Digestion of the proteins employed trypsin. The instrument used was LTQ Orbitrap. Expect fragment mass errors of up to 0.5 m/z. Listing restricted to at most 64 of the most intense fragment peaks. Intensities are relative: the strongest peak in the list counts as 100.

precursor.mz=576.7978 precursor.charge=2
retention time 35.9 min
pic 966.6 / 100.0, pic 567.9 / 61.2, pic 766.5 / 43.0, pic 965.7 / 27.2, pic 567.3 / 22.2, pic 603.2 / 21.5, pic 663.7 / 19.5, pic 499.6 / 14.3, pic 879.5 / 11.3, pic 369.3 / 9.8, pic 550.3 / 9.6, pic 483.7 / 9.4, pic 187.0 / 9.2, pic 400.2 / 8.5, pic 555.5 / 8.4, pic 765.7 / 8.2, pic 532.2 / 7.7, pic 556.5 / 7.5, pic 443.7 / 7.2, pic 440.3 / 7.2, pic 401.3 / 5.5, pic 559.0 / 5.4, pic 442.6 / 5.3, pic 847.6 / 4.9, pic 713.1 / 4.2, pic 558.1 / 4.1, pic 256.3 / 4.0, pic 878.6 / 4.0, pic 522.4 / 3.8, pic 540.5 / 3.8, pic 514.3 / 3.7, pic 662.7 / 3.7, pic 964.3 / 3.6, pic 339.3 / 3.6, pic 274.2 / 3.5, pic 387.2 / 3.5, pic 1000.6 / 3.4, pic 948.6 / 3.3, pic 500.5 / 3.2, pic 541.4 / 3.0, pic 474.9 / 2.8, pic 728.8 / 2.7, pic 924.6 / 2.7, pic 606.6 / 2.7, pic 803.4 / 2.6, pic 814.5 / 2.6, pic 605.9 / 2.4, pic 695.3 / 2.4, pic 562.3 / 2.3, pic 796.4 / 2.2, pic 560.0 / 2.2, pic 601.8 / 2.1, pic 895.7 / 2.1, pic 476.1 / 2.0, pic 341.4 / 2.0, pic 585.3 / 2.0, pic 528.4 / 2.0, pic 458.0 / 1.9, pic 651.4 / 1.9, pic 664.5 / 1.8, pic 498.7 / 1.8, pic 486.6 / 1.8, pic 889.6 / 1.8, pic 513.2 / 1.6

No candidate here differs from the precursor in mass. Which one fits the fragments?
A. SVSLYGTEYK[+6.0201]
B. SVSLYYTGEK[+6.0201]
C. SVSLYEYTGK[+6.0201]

B
Matches (b and y ions) = 11 for A, 14 for B and 11 for C.

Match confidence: 99%
Assignments: y_8 966.6, parent-H2O^2+ 567.9, y_6 766.5, y_5 603.2, y_7 879.5, b_4-H2O 369.3, b_5 550.3, y_8^2+ 483.7, b_2 187.0, b_5-H2O 532.2, y_4 440.3, b_3-H2O 256.3, y_3 339.3, b_3 274.2, b_4 387.2, b_9 1000.6, y_8-H2O 948.6, b_7 814.5, b_6-H2O 695.3, b_7-H2O 796.4, y_5-H2O 585.3